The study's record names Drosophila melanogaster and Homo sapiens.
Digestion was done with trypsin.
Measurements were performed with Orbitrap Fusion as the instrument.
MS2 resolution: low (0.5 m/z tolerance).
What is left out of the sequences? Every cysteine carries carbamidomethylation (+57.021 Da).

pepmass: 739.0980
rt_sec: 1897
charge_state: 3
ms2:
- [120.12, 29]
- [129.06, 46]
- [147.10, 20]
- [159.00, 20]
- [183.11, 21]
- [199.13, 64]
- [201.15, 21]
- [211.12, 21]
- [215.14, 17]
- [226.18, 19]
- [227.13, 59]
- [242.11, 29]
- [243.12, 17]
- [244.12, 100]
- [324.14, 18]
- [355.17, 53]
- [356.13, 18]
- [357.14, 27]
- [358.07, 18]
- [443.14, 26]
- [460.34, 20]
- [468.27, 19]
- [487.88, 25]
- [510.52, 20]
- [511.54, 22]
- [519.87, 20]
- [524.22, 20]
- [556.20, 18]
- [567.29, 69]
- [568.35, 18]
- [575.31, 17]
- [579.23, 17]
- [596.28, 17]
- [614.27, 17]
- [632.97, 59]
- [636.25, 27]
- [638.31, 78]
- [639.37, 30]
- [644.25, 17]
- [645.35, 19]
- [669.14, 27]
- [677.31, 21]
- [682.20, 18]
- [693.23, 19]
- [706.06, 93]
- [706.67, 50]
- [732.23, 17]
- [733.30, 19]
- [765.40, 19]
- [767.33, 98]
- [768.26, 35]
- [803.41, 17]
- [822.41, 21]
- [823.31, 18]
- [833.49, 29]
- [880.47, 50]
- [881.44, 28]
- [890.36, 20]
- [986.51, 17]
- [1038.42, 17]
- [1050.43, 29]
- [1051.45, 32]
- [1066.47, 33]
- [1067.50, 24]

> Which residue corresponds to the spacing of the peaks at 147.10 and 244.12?
A residue mass of 97.05, that of proline (P), matches the observed gap of 97.02.

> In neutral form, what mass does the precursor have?
2214.272 Da, which is the difference m/z − 1.00728 multiplied by 3.

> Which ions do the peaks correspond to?
y1-H2O 129.06
y1 147.10
a2 199.13
b2 227.13
y2 244.12
b3 355.17
b3 isotope 356.13
y3 357.14
b8(2+) 460.34
b4 468.27
y5 567.29
b10(2+) 575.31
b5 596.28
b11(2+) 632.97
y6 638.31
y6 isotope 639.37
parent-H2O(3+) 733.30
y7 767.33
y7 isotope 768.26
b7 822.41
y8 880.47
y8 isotope 881.44
b9 1050.43
y19(2+) 1051.45
y10 1066.47
y10 isotope 1067.50

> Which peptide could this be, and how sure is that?
LLQLKPEPMVDALEAPILPK (confidence 0.99)

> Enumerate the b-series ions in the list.
b2, b3, b4, b5, b7, b8, b9, b10 and b11.

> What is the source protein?
Protein male-specific lethal-1 (msl-1, P50535, Drosophila melanogaster), residues 460 to 479 (other genes whose proteins hold it: 9).